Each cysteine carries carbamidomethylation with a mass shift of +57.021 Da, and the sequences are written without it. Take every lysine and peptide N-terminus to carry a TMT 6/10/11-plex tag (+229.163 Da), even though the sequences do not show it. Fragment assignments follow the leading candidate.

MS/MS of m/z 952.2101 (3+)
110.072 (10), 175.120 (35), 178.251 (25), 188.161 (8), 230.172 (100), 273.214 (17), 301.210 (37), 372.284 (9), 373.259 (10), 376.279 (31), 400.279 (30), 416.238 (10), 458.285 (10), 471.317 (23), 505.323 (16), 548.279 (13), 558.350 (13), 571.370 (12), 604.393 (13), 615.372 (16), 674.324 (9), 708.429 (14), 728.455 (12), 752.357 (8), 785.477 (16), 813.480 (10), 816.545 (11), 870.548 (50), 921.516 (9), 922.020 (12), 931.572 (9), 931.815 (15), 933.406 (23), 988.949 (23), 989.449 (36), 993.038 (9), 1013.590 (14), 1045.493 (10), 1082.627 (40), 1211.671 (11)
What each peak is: y1 (175.120); y3 (373.259); y8 (870.548); y10 (1082.627); y11 (1211.671); y13++ (813.480); y15++ (921.516); b1 (301.210); b2 (400.279); b3 (471.317); b4 (558.350); b5 (615.372); b6 (728.455); b7 (785.477); b9 (1013.590); b16++ (993.038); a1 (273.214); a2 (372.284); tag ion (230.172); y15++ iso1 (922.020)
Hits:
  AVASGLGIDSEGKEPDALALEVVR [confident]
Mods: only the fixed ones; Elemental formula: C119[13C]8H214N30[15N]2O41; Calculated mass: 2853.5853 Da; Precursor mass error: +8.1 ppm; Matched intensity: 61%; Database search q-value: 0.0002; Protein match: Carbon monoxide dehydrogenase (Dhaf_0882, B8FX59); Organism: Desulfitobacterium hafniense; Precursor neutral mass: 2853.608 Da

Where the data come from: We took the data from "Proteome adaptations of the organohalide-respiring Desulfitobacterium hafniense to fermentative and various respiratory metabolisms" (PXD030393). The analysed material came from Desulfitobacterium hafniense DCB-2. Experimental condition: strain: DCB-2; material: cells; extract: OFF-Gel peptide fraction; fraction: 01. Protein digestion was performed with trypsin. The measurements used Orbitrap Fusion Lumos as the mass spectrometer and HCD for fragmentation.